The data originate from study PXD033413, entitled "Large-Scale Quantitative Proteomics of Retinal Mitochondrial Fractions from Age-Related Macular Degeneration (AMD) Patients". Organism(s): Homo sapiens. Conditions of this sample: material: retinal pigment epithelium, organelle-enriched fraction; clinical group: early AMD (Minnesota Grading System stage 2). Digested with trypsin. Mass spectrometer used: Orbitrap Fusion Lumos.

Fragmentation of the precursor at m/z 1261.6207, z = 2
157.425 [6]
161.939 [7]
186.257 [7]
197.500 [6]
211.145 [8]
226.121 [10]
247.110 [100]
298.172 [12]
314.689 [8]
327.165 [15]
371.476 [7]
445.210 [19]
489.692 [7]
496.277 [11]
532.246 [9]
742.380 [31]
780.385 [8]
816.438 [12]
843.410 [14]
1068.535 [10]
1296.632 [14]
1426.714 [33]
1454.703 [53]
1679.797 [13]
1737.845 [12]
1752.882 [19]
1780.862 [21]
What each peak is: y2 at 247.110 | b13 at 1454.703 | a13 at 1426.714 | y7 at 742.380 | b16 at 1780.862 | y4 at 445.210 | internal-PQT at 327.165 | b11 at 1296.632 | b15 at 1679.797 | b7 at 816.438 | internal-PLSPT at 496.277 | y10 at 1068.535 | y5 at 532.246 | internal-PL at 211.145
Best candidate: SAPLYQRPGYYSAPQTPLSPTPM, probability 90%
PTMs: none
Molecular formula: C115H172N28O34S
Calculated mass: 2521.2311 Da
Error: -1.7 ppm
Bonds covered: 8 of 22
Source protein: Bestrophin-1 (BEST1, O76090)
Location: 455-477
Organism: Homo sapiens
Measured neutral mass: 2521.227 Da
Peptide ends: one end was not made by the enzyme